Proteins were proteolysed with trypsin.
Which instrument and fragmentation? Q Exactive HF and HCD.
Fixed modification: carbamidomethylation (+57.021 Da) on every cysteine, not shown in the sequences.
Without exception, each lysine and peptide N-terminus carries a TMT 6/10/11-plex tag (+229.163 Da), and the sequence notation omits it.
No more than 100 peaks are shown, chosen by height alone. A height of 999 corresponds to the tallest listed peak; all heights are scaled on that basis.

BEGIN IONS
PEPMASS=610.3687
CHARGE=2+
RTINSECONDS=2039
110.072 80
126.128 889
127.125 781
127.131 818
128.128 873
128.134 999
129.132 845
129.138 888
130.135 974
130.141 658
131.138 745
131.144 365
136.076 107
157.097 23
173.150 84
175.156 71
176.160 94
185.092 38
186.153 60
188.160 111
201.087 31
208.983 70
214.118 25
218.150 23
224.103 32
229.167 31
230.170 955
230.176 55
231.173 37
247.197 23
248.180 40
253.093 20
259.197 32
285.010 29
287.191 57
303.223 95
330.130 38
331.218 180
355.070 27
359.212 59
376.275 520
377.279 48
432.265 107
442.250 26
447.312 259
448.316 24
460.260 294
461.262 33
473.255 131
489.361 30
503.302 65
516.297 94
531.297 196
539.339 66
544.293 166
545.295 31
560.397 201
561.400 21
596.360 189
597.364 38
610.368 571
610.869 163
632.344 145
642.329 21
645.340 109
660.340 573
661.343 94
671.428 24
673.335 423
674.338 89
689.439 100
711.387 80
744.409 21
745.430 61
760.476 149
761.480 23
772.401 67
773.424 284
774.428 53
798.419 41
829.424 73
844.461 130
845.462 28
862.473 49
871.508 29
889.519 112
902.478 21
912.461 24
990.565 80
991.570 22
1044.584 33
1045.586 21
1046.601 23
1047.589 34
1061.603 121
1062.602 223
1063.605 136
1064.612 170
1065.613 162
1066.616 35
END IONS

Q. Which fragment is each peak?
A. 376.275: y(1), 447.312: y(2), 560.397: y(3), 689.439: y(4), 760.476: y(5), 889.519: y(6), 331.218: b(1), 460.260: b(2), 531.297: b(3), 660.340: b(4), 773.424: b(5), 844.461: b(6), 671.428: y(4)-18, 871.508: y(6)-18, 442.250: b(2)-18, 642.329: b(4)-18, 303.223: a(1), 432.265: a(2), 503.302: a(3), 632.344: a(4), 745.430: a(5), 610.368: p^2, 330.130: int(EAE), 230.170: cleaved tag, 126.128: reporter, 127.125: reporter, 127.131: reporter, 128.128: reporter, 128.134: reporter, 129.132: reporter, 129.138: reporter, 130.135: reporter, 130.141: reporter, 131.138: reporter, 131.144: reporter, 231.173: cleaved tag M+1, 377.279: y(1) M+1, 448.316: y(2) M+1, 461.262: b(2) M+1, 561.400: y(3) M+1, 610.869: p^2 M+1, 661.343: b(4) M+1, 761.480: y(5) M+1, 774.428: b(5) M+1, 845.462: b(6) M+1

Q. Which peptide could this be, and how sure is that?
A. TEAELAK - very strong

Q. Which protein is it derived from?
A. Nucleolar protein 14 (NOP14, P78316), residues 274 to 280.

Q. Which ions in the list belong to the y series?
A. y1, y2, y3, y4, y5 and y6.

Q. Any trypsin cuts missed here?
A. There are none.

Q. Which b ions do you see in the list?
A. b1, b2, b3, b4, b5 and b6.